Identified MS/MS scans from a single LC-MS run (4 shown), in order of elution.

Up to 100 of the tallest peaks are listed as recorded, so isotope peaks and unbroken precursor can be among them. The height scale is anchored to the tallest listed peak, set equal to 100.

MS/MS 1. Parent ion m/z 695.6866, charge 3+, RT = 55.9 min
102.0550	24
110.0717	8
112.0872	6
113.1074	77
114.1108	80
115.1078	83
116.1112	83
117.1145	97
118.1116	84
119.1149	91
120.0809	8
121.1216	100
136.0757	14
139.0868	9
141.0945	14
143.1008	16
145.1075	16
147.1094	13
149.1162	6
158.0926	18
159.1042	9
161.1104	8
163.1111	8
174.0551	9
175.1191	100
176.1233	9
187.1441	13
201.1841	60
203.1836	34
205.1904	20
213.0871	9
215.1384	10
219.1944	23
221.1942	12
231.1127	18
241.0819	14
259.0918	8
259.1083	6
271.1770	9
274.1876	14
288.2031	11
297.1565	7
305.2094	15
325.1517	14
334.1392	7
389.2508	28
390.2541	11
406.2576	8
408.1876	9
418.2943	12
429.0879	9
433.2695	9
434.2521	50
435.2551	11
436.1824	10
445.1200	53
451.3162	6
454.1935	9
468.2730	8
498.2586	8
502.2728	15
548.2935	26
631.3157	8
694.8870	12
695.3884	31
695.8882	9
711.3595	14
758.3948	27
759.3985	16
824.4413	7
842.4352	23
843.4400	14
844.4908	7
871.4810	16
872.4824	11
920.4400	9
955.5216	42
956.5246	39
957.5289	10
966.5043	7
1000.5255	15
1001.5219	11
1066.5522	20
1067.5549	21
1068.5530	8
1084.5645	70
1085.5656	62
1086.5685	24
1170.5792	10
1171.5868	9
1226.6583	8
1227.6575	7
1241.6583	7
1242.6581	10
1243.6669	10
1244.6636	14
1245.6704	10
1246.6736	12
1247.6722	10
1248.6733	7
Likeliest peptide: [iTRAQ8plex]-QDYLNGAVSGSVQATDR - 0.99
Calculated monoisotopic mass: 2084.0441 Da
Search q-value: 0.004
From protein: E2 ubiquitin-conjugating enzyme (Ube2q1, F7FI50)
Precursor neutral mass: 2084.038 Da
Peak annotations: immonium R-NH3 at 112.0872; reporter ion at 113.1074; reporter ion at 114.1108; reporter ion at 115.1078; reporter ion at 116.1112; reporter ion at 117.1145; reporter ion at 118.1116; reporter ion at 119.1149; reporter ion at 121.1216; immonium Y at 136.0757; y1-NH3 at 158.0926; y1 at 175.1191; y1 13C at 176.1233; cleaved tag at 305.2094; b1 at 433.2695; b2 at 548.2935; y13^2 at 631.3157; b3 at 711.3595; y7-H2O at 758.3948; y7-H2O 13C at 759.3985; b4 at 824.4413; y9 at 920.4400; b7 at 1066.5522; b7 13C at 1067.5549; b7 13C2 at 1068.5530

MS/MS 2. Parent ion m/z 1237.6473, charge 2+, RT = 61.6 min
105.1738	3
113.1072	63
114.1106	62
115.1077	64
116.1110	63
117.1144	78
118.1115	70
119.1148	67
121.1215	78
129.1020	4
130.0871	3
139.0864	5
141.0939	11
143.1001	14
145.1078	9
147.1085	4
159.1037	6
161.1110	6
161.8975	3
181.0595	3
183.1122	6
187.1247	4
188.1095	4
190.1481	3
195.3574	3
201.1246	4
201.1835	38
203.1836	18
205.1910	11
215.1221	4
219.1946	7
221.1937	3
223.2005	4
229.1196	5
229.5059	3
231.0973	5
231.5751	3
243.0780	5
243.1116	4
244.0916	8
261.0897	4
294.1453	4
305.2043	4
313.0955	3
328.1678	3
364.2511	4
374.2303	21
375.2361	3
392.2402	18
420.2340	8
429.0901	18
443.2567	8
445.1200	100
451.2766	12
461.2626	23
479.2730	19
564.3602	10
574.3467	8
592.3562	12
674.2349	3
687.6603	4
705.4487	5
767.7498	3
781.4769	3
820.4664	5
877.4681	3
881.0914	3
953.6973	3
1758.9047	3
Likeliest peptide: [iTRAQ8plex]-SSLLDQNLTEEEVNM[Oxidation]K[iTRAQ8plex] - 0.90
Calculated monoisotopic mass: 2473.2831 Da
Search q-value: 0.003
From protein: Dystonin (Dst, A0A8I5ZQD4)
Precursor neutral mass: 2473.280 Da
Peak annotations: reporter ion at 113.1072; reporter ion at 114.1106; reporter ion at 115.1077; reporter ion at 116.1110; reporter ion at 117.1144; reporter ion at 118.1115; reporter ion at 119.1148; reporter ion at 121.1215; a1 at 364.2511; b1 at 392.2402; a2 at 451.2766; b2-H2O at 461.2626; b2 at 479.2730; a3 at 564.3602; b3-H2O at 574.3467; b3 at 592.3562; b5 at 820.4664

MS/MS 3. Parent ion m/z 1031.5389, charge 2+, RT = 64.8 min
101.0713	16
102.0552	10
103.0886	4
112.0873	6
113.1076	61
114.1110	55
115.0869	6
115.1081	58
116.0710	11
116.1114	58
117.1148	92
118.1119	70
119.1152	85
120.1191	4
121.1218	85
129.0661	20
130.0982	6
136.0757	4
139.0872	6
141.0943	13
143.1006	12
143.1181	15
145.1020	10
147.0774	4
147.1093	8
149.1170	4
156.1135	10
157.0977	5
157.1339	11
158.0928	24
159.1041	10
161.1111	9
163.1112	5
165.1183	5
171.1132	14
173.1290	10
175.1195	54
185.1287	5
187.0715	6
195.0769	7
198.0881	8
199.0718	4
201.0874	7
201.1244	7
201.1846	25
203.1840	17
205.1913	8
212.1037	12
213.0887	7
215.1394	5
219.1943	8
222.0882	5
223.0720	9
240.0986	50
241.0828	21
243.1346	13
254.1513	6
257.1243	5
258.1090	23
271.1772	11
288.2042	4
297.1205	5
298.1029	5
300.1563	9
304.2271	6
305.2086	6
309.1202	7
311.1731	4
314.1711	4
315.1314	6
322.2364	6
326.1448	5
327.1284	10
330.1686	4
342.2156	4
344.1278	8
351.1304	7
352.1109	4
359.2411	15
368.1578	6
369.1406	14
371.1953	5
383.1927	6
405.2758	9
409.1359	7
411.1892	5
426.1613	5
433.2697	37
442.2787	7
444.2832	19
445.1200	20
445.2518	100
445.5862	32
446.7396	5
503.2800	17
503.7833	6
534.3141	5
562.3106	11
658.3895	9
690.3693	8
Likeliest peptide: [iTRAQ8plex]-QEQQSLEQEGLEALR - 0.99
Calculated monoisotopic mass: 2061.0645 Da
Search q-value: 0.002
From protein: Secernin-2 (Scrn2, Q6AYR8)
Precursor neutral mass: 2061.063 Da
Peak annotations: immonium Q at 101.0713; immonium E at 102.0552; immonium R-NH3 at 112.0873; reporter ion at 113.1076; reporter ion at 114.1110; reporter ion at 115.1081; reporter ion at 116.1114; reporter ion at 117.1148; reporter ion at 118.1119; reporter ion at 119.1152; reporter ion at 120.1191; reporter ion at 121.1218; y1-NH3 at 158.0928; y1 at 175.1195; y2-NH3 at 271.1772; y2 at 288.2042; cleaved tag at 305.2086; y3-NH3 at 342.2156; y3 at 359.2411; a1 at 405.2758; b1 at 433.2697; a2 at 534.3141; b2 at 562.3106; y6 at 658.3895; b3 at 690.3693

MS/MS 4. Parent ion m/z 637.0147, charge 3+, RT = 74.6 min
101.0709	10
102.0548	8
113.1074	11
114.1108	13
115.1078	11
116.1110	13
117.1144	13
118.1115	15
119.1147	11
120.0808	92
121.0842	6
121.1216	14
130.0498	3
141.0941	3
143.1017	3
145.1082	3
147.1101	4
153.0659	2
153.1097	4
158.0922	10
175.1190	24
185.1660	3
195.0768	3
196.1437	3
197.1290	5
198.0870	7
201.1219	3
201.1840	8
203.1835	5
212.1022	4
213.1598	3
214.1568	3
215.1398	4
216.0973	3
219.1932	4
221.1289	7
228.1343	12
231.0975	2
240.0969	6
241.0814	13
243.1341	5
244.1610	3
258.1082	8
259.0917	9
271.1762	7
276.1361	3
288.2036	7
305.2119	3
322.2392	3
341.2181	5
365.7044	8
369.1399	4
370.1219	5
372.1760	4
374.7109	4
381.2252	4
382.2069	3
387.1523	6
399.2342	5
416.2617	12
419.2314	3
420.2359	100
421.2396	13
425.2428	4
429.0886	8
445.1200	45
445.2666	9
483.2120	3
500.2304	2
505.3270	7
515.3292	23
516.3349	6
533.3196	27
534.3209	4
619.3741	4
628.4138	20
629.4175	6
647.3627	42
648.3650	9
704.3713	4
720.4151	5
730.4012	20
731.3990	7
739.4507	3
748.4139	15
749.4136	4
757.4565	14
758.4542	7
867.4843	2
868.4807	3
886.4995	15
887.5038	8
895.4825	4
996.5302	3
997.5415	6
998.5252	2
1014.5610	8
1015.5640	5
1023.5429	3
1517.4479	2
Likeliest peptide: [iTRAQ8plex]-DINTFQEEIVQLR - 0.99
Calculated monoisotopic mass: 1908.0259 Da
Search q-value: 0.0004
From protein: GRIP and coiled-coil domain-containing protein 2 (Gcc2, D3ZZL9)
Precursor neutral mass: 1908.022 Da
Peak annotations: immonium Q at 101.0709; immonium E at 102.0548; reporter ion at 113.1074; reporter ion at 114.1108; reporter ion at 115.1078; reporter ion at 116.1110; reporter ion at 117.1144; reporter ion at 118.1115; reporter ion at 119.1147; reporter ion at 121.1216; y1-NH3 at 158.0922; y1 at 175.1190; internal IV-CO at 185.1660; internal NT-H2O at 198.0870; internal IV at 213.1598; internal EI-CO at 215.1398; internal NT at 216.0973; internal IN at 228.1343; internal EE-CO at 231.0975; internal QE-H2O at 240.0969; internal EE-H2O at 241.0814; internal EI at 243.1341; internal QE at 258.1082; internal EE at 259.0917; y2-NH3 at 271.1762; internal FQ at 276.1361; y2 at 288.2036; cleaved tag at 305.2119; internal IVQ at 341.2181; internal QEE-H2O at 369.1399; internal EEI at 372.1760; internal QEE at 387.1523; y3-NH3 at 399.2342; y3 at 416.2617; b1 at 420.2359; b1 13C at 421.2396; internal QEEI at 500.2304; a2 at 505.3270; y4 at 515.3292; y4 13C at 516.3349; b2 at 533.3196; b2 13C at 534.3209; a3 at 619.3741; y5 at 628.4138; y5 13C at 629.4175; b3 at 647.3627; b3 13C at 648.3650; a4 at 720.4151; b4-H2O at 730.4012; b4-H2O 13C at 731.3990; y6-H2O at 739.4507; b4 at 748.4139; b4 13C at 749.4136; y6 at 757.4565; y6 13C at 758.4542; a5 at 867.4843; y7-H2O at 868.4807; y7 at 886.4995; y7 13C at 887.5038; b5 at 895.4825; y8 at 1014.5610; y8 13C at 1015.5640; b6 at 1023.5429

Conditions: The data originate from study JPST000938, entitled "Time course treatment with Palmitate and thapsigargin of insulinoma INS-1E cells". Sample from Rattus rattus. The sample: material: INS-1E insulinoma cells; strain: INS-1E. Protease used: trypsin. The mass spectrometer used was LTQ Orbitrap Velos, with HCD as the fragmentation method.